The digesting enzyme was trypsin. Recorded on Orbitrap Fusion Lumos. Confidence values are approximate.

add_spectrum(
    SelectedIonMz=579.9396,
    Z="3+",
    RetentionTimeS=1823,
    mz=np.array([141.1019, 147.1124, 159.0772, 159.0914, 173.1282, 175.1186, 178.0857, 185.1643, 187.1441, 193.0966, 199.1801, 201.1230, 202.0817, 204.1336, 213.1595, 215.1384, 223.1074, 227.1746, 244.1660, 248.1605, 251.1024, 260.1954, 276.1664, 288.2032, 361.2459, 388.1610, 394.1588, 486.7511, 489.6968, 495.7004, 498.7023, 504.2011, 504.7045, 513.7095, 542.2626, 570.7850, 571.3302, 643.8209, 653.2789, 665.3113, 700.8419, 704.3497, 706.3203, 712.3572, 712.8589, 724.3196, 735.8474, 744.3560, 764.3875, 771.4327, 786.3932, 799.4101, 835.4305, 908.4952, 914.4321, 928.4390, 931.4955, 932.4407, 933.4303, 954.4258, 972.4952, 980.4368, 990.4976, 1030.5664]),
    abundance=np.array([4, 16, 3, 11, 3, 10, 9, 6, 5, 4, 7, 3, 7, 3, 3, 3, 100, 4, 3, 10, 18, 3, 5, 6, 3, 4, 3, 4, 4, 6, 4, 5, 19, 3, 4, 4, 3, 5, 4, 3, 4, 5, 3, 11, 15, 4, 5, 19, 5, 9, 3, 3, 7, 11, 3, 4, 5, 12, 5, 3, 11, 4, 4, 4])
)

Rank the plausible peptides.
SYSNWQHAQQM(ox)LTK (confidence 99%)

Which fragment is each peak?
* 223.1074 = a_2
* 744.3560 = y_12^2
* 251.1024 = b_2
* 147.1124 = y_1
* 712.8589 = y_12-CH4SO^2+i
* 159.0914 = immonium W
* 908.4952 = y_8-CH4SO
* 712.3572 = y_12-CH4SO^2
* 972.4952 = y_8
* 248.1605 = y_2
* 771.4327 = y_7-CH4SO
* 202.0817 = internal-SN
* 835.4305 = y_7
* 764.3875 = y_6
* 643.8209 = y_10^2
* 187.1441 = internal-LT-CO
* 735.8474 = y_12-NH3^2
* 486.7511 = y_8^2
* 700.8419 = y_11^2
* 388.1610 = internal-SNW
* 542.2626 = y_9-NH3^2
* 361.2459 = y_3
* 215.1384 = internal-LT

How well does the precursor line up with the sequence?
Calculated m/z 579.9386 implies an error of +1.7 ppm.

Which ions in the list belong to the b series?
b2.

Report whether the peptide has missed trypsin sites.
Zero missed sites.